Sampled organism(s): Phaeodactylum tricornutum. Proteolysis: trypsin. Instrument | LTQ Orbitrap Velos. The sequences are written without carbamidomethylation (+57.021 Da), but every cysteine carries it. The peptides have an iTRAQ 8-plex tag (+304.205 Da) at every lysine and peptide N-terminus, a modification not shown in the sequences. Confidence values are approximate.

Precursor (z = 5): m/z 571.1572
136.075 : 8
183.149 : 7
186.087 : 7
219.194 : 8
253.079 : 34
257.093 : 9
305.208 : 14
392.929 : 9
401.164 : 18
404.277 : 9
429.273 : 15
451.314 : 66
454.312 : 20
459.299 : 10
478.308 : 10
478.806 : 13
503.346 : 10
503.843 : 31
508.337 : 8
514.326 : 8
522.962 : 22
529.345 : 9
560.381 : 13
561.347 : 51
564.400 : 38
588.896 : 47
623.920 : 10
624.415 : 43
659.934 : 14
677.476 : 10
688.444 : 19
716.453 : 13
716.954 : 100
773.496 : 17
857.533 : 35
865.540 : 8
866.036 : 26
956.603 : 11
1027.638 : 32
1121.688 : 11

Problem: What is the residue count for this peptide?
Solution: Peptide length = 20 residues.

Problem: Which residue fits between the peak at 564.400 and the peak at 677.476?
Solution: The separation is 113.076, consistent with leucine or isoleucine (L/I) at residue mass 113.084.

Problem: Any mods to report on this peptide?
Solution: Modified: yes (oxidation on M17).

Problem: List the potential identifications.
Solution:
1) KVAVLGAAGGIGQPLSM[+15.9949]LLK, probability 0.99

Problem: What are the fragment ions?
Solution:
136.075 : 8 [unknown]
183.149 : 7 [unknown]
186.087 : 7 [int. GQ]
219.194 : 8 [unknown]
253.079 : 34 [unknown]
257.093 : 9 [unknown]
305.208 : 14 [unknown]
392.929 : 9 [unknown]
401.164 : 18 [unknown]
404.277 : 9 [unknown]
429.273 : 15 [unknown]
451.314 : 66 [y1]
454.312 : 20 [b3++]
459.299 : 10 [unknown]
478.308 : 10 [unknown]
478.806 : 13 [unknown]
503.346 : 10 [unknown]
503.843 : 31 [b4++]
508.337 : 8 [unknown]
514.326 : 8 [unknown]
522.962 : 22 [unknown]
529.345 : 9 [y7-CH4SO++]
560.381 : 13 [b5++]
561.347 : 51 [y7++]
564.400 : 38 [y2]
588.896 : 47 [b6++]
623.920 : 10 [unknown]
624.415 : 43 [b7++]
659.934 : 14 [b8++]
677.476 : 10 [y3]
688.444 : 19 [b9++]
716.453 : 13 [unknown]
716.954 : 100 [b10++]
773.496 : 17 [b11++]
857.533 : 35 [unknown]
865.540 : 8 [unknown]
866.036 : 26 [b13++]
956.603 : 11 [unknown]
1027.638 : 32 [unknown]
1121.688 : 11 [y7]

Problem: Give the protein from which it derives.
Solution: malate dehydrogenase (PTTT1_LOCUS33337, A0A8J9S8V5), residues 28 to 47.

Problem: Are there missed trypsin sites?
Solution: Total missed: 1 (after K1).

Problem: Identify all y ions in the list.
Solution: y1, y2, y3 and y7.